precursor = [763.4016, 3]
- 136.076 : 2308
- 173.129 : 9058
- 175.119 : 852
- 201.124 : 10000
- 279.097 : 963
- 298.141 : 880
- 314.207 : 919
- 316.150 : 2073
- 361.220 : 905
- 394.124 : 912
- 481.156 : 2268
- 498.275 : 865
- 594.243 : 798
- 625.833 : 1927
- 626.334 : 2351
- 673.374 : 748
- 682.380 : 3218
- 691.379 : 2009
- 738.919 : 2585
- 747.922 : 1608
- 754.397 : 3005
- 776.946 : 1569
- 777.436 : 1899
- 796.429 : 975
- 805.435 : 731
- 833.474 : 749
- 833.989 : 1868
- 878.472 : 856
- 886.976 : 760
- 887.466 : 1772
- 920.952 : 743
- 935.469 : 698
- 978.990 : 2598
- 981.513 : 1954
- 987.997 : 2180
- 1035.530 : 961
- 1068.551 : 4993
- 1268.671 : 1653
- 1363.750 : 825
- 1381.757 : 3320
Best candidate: SLLSDYDILSLSNIQQHSVR (confident, 99%)
Error: +0.9 ppm
Bonds covered: 14 of 19
Protein's organism: Homo sapiens
Assignments:
175.119,y1
361.220,y3
498.275,y4
626.334,y5
754.397,y6
981.513,y8
1068.551,y9
1268.671,y11
1381.757,y12
691.379,y12++
747.922,y13++
805.435,y14++
886.976,y15++
987.997,y17++
201.124,b2
314.207,b3
625.833,y11-H2O++
1363.750,y12-H2O
682.380,y12-H2O++
738.919,y13-H2O++
796.429,y14-H2O++
935.469,y16-H2O++
978.990,y17-H2O++
1035.530,y18-H2O++
173.129,a2
279.097,internal DY
298.141,internal LSD-H2O
316.150,internal LSD
394.124,internal DYD
481.156,internal SDYD
136.076,Y immonium

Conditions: The sample comes from Homo sapiens. The technique used to fragment the peptides was HCD.